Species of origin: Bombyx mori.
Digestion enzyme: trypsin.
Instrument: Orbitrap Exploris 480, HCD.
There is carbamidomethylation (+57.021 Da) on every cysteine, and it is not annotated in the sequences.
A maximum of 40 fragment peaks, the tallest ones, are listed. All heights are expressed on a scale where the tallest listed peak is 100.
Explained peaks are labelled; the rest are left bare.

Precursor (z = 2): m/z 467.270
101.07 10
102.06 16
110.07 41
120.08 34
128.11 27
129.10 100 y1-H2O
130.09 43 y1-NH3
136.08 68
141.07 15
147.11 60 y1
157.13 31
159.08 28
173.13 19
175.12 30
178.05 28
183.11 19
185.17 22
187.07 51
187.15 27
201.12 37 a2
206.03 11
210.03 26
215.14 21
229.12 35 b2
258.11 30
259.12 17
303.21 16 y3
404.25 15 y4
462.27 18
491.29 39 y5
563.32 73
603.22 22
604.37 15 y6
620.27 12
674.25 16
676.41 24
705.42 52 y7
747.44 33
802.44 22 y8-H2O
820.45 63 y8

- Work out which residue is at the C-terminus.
  That is lysine (K).

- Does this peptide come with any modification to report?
  No.

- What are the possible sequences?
  IDTLSTGVK
P(correct): 99%

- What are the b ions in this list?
  b2.

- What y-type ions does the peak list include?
  y1, y3, y4, y5, y6, y7 and y8.

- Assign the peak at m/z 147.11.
  What appears at m/z 147.11 is y1, namely the last residue (K), charge 1+.